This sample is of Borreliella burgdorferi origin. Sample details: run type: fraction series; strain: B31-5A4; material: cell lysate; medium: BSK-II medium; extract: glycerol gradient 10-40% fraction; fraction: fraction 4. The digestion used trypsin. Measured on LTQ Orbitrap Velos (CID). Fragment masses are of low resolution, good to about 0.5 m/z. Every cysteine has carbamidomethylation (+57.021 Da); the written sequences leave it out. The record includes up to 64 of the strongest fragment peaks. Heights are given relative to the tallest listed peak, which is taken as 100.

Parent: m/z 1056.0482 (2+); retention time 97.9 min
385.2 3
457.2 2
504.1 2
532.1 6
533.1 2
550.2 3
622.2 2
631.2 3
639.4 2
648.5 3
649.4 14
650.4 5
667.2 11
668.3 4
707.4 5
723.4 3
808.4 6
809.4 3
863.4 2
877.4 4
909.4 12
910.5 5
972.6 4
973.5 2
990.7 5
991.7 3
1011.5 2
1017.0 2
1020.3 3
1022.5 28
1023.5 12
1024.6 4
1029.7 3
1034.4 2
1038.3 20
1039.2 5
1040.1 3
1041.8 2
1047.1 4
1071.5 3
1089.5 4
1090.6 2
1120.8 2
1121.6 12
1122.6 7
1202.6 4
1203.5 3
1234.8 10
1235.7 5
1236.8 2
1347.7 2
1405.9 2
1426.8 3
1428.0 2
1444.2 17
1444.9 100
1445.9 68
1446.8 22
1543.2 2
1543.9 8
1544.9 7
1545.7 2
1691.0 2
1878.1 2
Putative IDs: {"EFGSFVPILVLTTESEQSK": "very high"}
Chemical formula: C96H151N21O32
Calculated mass: 2110.0834 Da
Precursor error: -0.7 ppm
Share of listed intensity explained: 75%
Bonds covered: 11 of 18
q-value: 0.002
Protein match: Uncharacterized protein BB0570 (BB0570, Q0MYS3)
Position in protein: 76-94
Measured neutral mass: 2110.082 Da
Identified fragments:
385.2 3 ?
457.2 2 ?
504.1 2 ?
532.1 6 ?
533.1 2 ?
550.2 3 b5-H2O
622.2 2 ?
631.2 3 ?
639.4 2 a6
648.5 3 ?
649.4 14 b6-H2O
650.4 5 b6-H2O 13C
667.2 11 b6
668.3 4 b6 13C
707.4 5 y6
723.4 3 ?
808.4 6 y7
809.4 3 y7 13C
863.4 2 ?
877.4 4 b8
909.4 12 y8
910.5 5 y8 13C
972.6 4 b9-H2O
973.5 2 b9-H2O 13C
990.7 5 b9
991.7 3 ?
1011.5 2 ?
1017.0 2 ?
1020.3 3 ?
1022.5 28 y9
1023.5 12 y9 13C
1024.6 4 ?
1029.7 3 ?
1034.4 2 ?
1038.3 20 ?
1039.2 5 ?
1040.1 3 ?
1041.8 2 ?
1047.1 4 precursor-H2O^2
1071.5 3 b10-H2O
1089.5 4 b10
1090.6 2 b10 13C
1120.8 2 ?
1121.6 12 y10
1122.6 7 y10 13C
1202.6 4 b11
1203.5 3 b11 13C
1234.8 10 y11
1235.7 5 y11 13C
1236.8 2 ?
1347.7 2 y12
1405.9 2 ?
1426.8 3 y13-H2O
1428.0 2 y13-H2O 13C
1444.2 17 ?
1444.9 100 y13
1445.9 68 y13 13C
1446.8 22 ?
1543.2 2 ?
1543.9 8 y14
1544.9 7 y14 13C
1545.7 2 ?
1691.0 2 y15
1878.1 2 b17